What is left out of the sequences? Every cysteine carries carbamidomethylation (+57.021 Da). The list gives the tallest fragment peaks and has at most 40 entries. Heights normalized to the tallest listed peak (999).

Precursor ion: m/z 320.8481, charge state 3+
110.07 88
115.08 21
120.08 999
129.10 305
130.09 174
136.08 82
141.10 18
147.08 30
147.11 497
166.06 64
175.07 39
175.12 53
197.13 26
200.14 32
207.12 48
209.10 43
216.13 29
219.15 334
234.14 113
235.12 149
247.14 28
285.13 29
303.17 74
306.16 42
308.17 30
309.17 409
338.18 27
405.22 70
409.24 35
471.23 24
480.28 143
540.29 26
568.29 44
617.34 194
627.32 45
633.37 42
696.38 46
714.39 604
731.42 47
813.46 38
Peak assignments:
ion	m/z
imm(F)	120.08
y6	714.39
y1	147.11
y5++	309.17
a2	219.15
y1-H2O	129.10
y5	617.34
y1-NH3	130.09
internal PH	235.12
y4	480.28
imm(H)	110.07
imm(Y)	136.08
internal VPHA	405.22
internal PH-CO	207.12
internal PHAVY	568.29
internal HA	209.10
internal PHA	306.16
y7	813.46
y3	409.24
y2-NH3++	147.08
internal HAV	308.17
b2	247.14
internal VP	197.13
internal HAVY	471.23
Peptide matches:
- FVPHAVYK (confident)
Chemical formula: C48H69N11O10; Calculated mass: 959.5229 Da; Precursor mass error: -0.4 ppm; Explained intensity: 86%; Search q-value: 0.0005; Neutral mass: 959.522 Da; Stretches of unproven order: V6-Y7

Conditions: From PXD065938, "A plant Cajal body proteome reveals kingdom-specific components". Sample organism: Nicotiana benthamiana. The protease here was trypsin. Note that fragments of known charge are reported as if singly charged.